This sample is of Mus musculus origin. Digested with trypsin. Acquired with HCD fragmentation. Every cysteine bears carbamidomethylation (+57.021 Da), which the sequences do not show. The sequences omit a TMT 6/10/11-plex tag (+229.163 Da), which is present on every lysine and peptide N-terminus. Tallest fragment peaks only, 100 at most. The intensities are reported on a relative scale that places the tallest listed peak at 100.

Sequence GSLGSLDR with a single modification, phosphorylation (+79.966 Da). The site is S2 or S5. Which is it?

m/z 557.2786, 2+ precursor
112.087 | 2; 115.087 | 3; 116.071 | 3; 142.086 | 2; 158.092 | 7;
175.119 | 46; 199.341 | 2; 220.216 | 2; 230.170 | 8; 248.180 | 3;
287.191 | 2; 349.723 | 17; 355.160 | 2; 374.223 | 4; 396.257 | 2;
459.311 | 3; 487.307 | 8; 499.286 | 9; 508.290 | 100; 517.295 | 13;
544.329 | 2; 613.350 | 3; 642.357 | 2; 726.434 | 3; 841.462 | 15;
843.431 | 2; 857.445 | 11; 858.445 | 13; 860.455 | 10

Judged by b(2) at 374.223, b(3) at 487.307 and b(4) at 544.329, the fit is to S5 and not to S2. The site turns out to be S5: GSLGS[Phospho]LDR.

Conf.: 99%
Peak annotations: 175.119 (y(1)), 287.191 (b(1)), 374.223 (b(2)), 487.307 (b(3)), 544.329 (b(4)), 158.092 (y(1)-NH3), 642.357 (y(6)-H3PO4), 613.350 (b(5)-H3PO4), 726.434 (b(6)-H3PO4), 841.462 (b(7)-H3PO4), 459.311 (a(3)), 508.290 (p-H3PO4^2), 112.087 (imm. R-NH3), 230.170 (tag ion)